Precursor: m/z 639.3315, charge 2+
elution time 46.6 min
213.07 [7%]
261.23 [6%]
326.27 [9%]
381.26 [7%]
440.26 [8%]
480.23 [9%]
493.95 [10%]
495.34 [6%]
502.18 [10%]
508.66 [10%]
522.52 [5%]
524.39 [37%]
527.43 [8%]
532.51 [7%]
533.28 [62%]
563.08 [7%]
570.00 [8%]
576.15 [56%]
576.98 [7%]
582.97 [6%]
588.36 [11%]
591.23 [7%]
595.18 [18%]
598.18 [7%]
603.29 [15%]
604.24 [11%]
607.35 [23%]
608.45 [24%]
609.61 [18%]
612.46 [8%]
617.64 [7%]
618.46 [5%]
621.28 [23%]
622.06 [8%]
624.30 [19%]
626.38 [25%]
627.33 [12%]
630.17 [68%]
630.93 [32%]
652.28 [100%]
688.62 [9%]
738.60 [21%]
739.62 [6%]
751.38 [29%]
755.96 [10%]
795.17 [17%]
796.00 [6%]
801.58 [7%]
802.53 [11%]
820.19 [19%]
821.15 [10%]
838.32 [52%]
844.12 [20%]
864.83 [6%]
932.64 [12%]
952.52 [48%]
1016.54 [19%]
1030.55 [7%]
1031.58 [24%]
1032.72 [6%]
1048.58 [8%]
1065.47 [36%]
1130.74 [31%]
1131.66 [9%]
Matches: {"LVINSVGDM(ox)ASR": "99%"}
Chemical formula: C52H92N16O19S
Calculated mass: 1276.6445 Da
Mass error: +3.1 ppm
Intensity explained: 51%
Bonds covered: 9 of 11
Protein: Histidine--tRNA ligase (hisS, A6QHH3)
Taxon: Staphylococcus aureus
Measured neutral mass: 1276.648 Da
Order not fixed by the main ion series: M9-A10, S11-R12
Fragment assignments:
213.07 [7%] "b2"
261.23 [6%] "?"
326.27 [9%] "b3"
381.26 [7%] "?"
440.26 [8%] "b4"
480.23 [9%] "y4"
493.95 [10%] "?"
495.34 [6%] "?"
502.18 [10%] "?"
508.66 [10%] "?"
522.52 [5%] "?"
524.39 [37%] "y10-H2O(2+)"
527.43 [8%] "b5"
532.51 [7%] "?"
533.28 [62%] "y10(2+)"
563.08 [7%] "?"
570.00 [8%] "?"
576.15 [56%] "?"
576.98 [7%] "?"
582.97 [6%] "y11(2+)"
588.36 [11%] "?"
591.23 [7%] "?"
595.18 [18%] "y5"
598.18 [7%] "?"
603.29 [15%] "?"
604.24 [11%] "?"
607.35 [23%] "?"
608.45 [24%] "b6-H2O"
609.61 [18%] "?"
612.46 [8%] "?"
617.64 [7%] "?"
618.46 [5%] "?"
621.28 [23%] "?"
622.06 [8%] "?"
624.30 [19%] "?"
626.38 [25%] "b6"
627.33 [12%] "b6 M+1"
630.17 [68%] "precursor-H2O(2+)"
630.93 [32%] "?"
652.28 [100%] "y6"
688.62 [9%] "?"
738.60 [21%] "?"
739.62 [6%] "?"
751.38 [29%] "y7"
755.96 [10%] "?"
795.17 [17%] "?"
796.00 [6%] "?"
801.58 [7%] "?"
802.53 [11%] "?"
820.19 [19%] "?"
821.15 [10%] "?"
838.32 [52%] "y8"
844.12 [20%] "?"
864.83 [6%] "?"
932.64 [12%] "?"
952.52 [48%] "y9"
1016.54 [19%] "b10"
1030.55 [7%] "?"
1031.58 [24%] "?"
1032.72 [6%] "?"
1048.58 [8%] "y10-NH3"
1065.47 [36%] "y10"
1130.74 [31%] "?"
1131.66 [9%] "?"

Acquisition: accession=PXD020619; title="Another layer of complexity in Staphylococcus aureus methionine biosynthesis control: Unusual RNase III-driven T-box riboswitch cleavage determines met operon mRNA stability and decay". The sample under study is from Staphylococcus aureus subsp. aureus str. Newman. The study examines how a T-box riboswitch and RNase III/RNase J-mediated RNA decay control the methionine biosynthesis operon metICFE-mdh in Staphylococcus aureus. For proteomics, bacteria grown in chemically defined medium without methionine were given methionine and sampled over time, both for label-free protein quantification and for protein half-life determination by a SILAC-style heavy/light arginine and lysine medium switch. Recorded for this sample: strain: Newman; material: cells; medium: chemically defined medium without methionine; treatment: methionine addition after methionine deprivation; dose: 10 mM methionine; time: 60 min after methionine addition; method: Orbitrap Elite, label-free. The proteins underwent trypsin digestion. Fragment ions were generated by CID. MS2 resolution: low (0.5 m/z tolerance).